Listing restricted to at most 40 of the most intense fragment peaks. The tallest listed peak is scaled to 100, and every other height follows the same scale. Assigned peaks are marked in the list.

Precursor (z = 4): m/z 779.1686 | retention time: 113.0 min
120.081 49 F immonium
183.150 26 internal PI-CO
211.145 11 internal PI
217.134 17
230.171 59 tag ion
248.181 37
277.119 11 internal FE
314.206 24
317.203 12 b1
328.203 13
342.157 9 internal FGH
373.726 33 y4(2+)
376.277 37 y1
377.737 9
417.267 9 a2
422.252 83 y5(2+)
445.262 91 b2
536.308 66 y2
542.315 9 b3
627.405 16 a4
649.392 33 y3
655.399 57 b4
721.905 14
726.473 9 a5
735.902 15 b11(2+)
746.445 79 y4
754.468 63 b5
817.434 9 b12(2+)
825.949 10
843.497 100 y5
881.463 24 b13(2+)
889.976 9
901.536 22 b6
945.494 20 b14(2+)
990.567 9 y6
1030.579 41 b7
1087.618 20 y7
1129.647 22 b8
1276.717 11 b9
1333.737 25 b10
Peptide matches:
1. [+229.1629]-SQPIVFEVFGHYQQHPFPPLC[+57.0215]K[+229.1629] 0.99
Chemical formula: C142[13C]8H219N33[15N]2O35S
Monoisotopic mass: 3112.6363 Da
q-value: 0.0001
Precursor neutral mass: 3112.645 Da

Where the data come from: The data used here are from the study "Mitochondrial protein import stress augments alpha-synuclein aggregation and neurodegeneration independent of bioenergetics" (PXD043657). Sample: Mus musculus. Sample conditions: material: spinal cord, Triton X-100 insoluble fraction; extract: 0.5% Triton X-100 insoluble fraction. The proteins underwent trypsin digestion. Measurements were performed with Orbitrap Fusion Lumos as the instrument.